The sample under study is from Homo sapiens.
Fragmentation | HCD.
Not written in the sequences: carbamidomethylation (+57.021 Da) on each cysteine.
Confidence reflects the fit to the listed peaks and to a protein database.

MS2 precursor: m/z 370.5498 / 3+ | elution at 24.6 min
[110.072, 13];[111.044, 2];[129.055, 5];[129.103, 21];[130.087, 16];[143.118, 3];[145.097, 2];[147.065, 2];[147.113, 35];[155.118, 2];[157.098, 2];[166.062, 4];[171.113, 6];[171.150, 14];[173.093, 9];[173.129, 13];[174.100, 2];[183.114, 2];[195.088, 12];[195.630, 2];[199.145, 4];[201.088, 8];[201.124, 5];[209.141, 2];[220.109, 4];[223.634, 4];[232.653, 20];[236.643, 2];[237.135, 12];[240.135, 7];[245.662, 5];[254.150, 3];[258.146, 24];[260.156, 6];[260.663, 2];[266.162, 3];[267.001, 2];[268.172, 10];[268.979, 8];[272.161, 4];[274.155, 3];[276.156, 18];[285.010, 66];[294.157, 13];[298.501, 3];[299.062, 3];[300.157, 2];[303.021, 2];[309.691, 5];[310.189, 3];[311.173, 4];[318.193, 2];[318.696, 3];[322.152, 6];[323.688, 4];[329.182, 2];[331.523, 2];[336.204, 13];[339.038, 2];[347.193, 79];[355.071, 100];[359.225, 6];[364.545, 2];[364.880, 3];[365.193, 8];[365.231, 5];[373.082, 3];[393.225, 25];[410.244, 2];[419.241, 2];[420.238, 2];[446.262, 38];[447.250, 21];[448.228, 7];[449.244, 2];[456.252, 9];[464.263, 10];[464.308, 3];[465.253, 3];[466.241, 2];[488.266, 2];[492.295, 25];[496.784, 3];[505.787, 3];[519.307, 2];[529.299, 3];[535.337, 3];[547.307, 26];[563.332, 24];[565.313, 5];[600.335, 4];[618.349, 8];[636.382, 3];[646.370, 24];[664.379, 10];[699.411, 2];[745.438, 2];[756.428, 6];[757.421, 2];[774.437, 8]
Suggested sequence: VVHGVATVAEK [99%]
Formula: C49H84N14O15
Calculated monoisotopic mass: 1108.6241 Da
Precursor mass error: +3.2 ppm
Matched intensity: 64%
Cleavages seen: 10 of 10
Ion assignments:
110.072  H immonium
129.103  y1-H2O
130.087  y1-NH3
143.118  VA-CO internal
145.097  AT-CO internal
147.113  y1
157.098  GV internal
171.113  VA internal
171.150  a2
173.093  AT internal
173.129  TV-CO internal
174.100  y3++
183.114  TV-H2O internal
195.088  HG internal
199.145  b2
201.088  AE internal
201.124  TV internal
209.141  VH-CO internal
223.634  y4++
237.135  VH internal
254.150  VAT-H2O internal
258.146  y2-H2O
272.161  VAT internal
276.156  y2
294.157  VHG internal
300.157  VAE internal
318.193  b3-H2O
323.688  b7-H2O++
329.182  y3-H2O
336.204  b3
347.193  y3
364.545  p-H2O+++
364.880  p-H2O+++ isotope
365.193  HGVA internal
365.231  a4
393.225  b4
446.262  y4
447.250  y9-H2O++
456.252  y9++
492.295  b5
496.784  y10-H2O++
505.787  y10++
529.299  y5-H2O
535.337  a6
547.307  y5
563.332  b6
600.335  y6-H2O
618.349  y6
636.382  a7
646.370  b7-H2O
664.379  b7
699.411  y7-H2O
745.438  b8-H2O
756.428  y8-H2O
774.437  y8